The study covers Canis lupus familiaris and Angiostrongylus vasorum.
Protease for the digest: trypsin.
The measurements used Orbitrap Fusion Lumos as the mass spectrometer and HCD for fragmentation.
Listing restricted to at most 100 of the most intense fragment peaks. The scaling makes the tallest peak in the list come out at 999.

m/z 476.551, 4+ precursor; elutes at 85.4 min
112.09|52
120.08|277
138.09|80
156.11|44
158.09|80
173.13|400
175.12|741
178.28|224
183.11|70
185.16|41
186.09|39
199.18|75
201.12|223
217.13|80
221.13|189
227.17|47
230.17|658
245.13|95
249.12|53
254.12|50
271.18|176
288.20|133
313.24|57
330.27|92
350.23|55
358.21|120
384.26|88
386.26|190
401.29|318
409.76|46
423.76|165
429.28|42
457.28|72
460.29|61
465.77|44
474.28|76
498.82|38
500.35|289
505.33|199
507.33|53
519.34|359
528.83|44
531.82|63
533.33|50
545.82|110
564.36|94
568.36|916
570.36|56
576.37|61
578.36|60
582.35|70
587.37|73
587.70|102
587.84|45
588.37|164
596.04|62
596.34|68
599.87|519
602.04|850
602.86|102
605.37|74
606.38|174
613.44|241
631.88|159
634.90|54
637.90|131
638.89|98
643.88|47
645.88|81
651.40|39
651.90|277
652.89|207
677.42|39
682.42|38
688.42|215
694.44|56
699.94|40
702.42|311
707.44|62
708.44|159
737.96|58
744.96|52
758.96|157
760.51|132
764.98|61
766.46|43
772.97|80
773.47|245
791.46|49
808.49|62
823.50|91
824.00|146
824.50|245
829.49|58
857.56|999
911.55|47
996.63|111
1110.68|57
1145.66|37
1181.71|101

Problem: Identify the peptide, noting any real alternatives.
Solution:
  VTFK(+229.16)ANRPFLVLIR - 99%

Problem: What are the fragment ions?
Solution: 112.09 [Imm-R-NH3], 120.08 [Imm-F], 158.09 [y1-NH3], 173.13 [a2], 175.12 [y1], 183.11 [b2-H2O], 186.09 [int(AN)], 199.18 [int(LI-CO)], 201.12 [b2], 217.13 [int(PF-CO)], 221.13 [int(TF-CO)], 227.17 [int(LI)], 230.17 [intact tag], 245.13 [int(PF)], 249.12 [int(TF)], 271.18 [y2-NH3], 288.20 [y2], 358.21 [int(PFL)], 384.26 [y3-NH3], 401.29 [y3], 429.28 [y7++], 457.28 [int(PFLV)], 498.82 [y8-NH3++], 500.35 [y4], 505.33 [int(FK(+229.16))], 507.33 [y8++], 519.34 [y11+++], 564.36 [y9++], 568.36 [y12+++], 570.36 [int(PFLVL)], 576.37 [int(FK(+229.16)A)], 588.37 [int(TFK(+229.16)-H2O)], 599.87 [y10++], 602.04 [y13+++], 606.38 [int(TFK(+229.16))], 613.44 [y5], 645.88 [b9++], 677.42 [int(TFK(+229.16)A)], 688.42 [b4-NH3], 702.42 [b10++], 760.51 [y6], 857.56 [y7], 996.63 [y8-NH3], 1110.68 [y9-NH3], 1181.71 [y10-NH3]

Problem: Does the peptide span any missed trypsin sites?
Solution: 1, after K4.

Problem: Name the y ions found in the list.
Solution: y1, y2, y3, y4, y5, y6, y7, y8, y9, y10, y11, y12 and y13.

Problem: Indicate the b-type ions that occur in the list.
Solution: b2, b9 and b10.

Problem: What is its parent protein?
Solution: Antithrombin-III (A0A8C0M2D1, Canis lupus), residues 1589 to 1602; the same sequence is also encoded elsewhere (other genes: 2).